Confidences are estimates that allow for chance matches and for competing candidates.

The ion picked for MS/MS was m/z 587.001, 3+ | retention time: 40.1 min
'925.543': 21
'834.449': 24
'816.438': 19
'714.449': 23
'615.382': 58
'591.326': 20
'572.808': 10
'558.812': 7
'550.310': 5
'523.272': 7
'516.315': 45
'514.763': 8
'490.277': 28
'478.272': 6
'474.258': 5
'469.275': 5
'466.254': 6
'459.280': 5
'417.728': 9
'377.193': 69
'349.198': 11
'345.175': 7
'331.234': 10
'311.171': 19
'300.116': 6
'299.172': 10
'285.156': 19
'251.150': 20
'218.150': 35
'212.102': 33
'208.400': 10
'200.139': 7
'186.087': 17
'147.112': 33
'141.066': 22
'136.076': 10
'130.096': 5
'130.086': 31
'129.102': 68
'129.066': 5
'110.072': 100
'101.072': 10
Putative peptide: (+26.02)-GGVHLTKDPNVVGQLAK (0.90)
Calculated monoisotopic mass: 1757.9788 Da; Cleavages seen: 12 of 16; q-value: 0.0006; Protein: Succinate--CoA ligase [GDP-forming] subunit beta, mitochondrial (SUCLG2, Q96I99); Species: Homo sapiens
Marked peaks: 101.072 is imm(Q); 110.072 is imm(H); 129.102 is y1-H2O+; 130.086 is y1-NH3+; 141.066 is b2+; 147.112 is y1+; 186.087 is GQ internal; 200.139 is y2-H2O+; 212.102 is PN internal; 218.150 is y2+; 251.150 is HL internal; 285.156 is VGQ internal; 299.172 is GQL internal; 311.171 is PNV internal; 331.234 is y3+; 345.175 is TKD internal; 349.198 is a4+; 377.193 is b4+; 417.728 is b8++; 466.254 is b9++; 490.277 is b5+; 514.763 is b10-NH3++; 516.315 is y5+; 523.272 is b10++; 572.808 is b11++; 591.326 is b6+; 615.382 is y6+; 714.449 is y7+; 816.438 is b8-H2O+; 834.449 is b8+; 925.543 is y9+

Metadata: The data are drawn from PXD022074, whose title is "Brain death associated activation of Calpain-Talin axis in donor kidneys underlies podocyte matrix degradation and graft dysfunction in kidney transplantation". Biological source: Homo sapiens. The sample: run type: fraction series; material: kidney cortex biopsy, pooled; fraction: gel slice 15. Protein cleavage by trypsin. The instrument used was Q Exactive HF.